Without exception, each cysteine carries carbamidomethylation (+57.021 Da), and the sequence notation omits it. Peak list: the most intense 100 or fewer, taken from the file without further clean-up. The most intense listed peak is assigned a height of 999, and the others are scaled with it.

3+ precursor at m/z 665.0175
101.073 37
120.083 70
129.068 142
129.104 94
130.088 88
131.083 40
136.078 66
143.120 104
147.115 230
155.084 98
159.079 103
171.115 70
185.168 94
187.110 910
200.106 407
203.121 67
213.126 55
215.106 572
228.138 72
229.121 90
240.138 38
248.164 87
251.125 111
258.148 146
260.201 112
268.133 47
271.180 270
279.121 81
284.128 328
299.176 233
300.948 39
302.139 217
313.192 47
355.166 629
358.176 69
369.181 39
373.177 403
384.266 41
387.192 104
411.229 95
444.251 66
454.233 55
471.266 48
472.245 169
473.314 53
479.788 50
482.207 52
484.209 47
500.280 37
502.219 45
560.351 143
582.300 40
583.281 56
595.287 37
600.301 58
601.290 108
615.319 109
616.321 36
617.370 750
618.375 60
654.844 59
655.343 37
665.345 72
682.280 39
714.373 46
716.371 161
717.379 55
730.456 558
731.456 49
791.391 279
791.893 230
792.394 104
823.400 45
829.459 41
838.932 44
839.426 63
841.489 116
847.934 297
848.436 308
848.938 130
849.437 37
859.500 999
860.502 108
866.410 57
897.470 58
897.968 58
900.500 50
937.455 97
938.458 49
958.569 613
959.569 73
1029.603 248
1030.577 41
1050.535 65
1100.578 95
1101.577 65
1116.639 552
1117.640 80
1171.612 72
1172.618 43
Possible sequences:
1. AGAVIGTDHAAEAITGFYTK	0.99
PTMs: none | Calculated mass: 1991.9953 Da | Intensity explained: 30% | Protein's organism: Brochothrix thermosphacta | Neutral mass: 1992.031 Da | Residues the ladder does not order: A1-G2, G6-D8, A11-E12, G16-F17
Ion assignments:
147.115	y1
248.164	y2
411.229	y3
615.319	y5
716.371	y6
829.459	y7
900.500	y8
1100.578	y10
1171.612	y11
654.844	y12(2+)
791.391	y15(2+)
847.934	y16(2+)
897.470	y17(2+)
129.068	b2
200.106	b3
299.176	b4
129.104	y1-H2O
130.088	y1-NH3
838.932	y16-H2O(2+)
839.426	y16-NH3(2+)
101.073	a2
271.180	a4
228.138	int(GAV)
387.192	int(IGTD)
120.083	imm(F)
136.078	imm(Y)
616.321	y5 isotope
655.343	y12(2+) isotope
717.379	y6 isotope
791.893	y15(2+) isotope
792.394	y15(2+) 2nd isotope
848.436	y16(2+) isotope
848.938	y16(2+) 2nd isotope
849.437	y16(2+) 3rd isotope
897.968	y17(2+) isotope
1101.577	y10 isotope
1172.618	y11 isotope
Probable co-eluting peptide: DVSAVELGSNVIK [z=2] - b2 215.106, y2 260.201, b3 302.139, b4 373.177, b5 472.245, y4 473.314, y5 560.351, b6 601.290, y6 617.370, b7 714.373, y7 730.456, y8 859.500, y9 958.569, y10 1029.603, y11 1116.639

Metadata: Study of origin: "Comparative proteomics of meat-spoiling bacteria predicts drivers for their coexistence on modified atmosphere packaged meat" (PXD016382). Sample conditions: material: bacterial cells; medium: meat simulation medium; time: exponential growth phase. Protein digestion was performed with trypsin. Acquired on Q Exactive HF-X with HCD.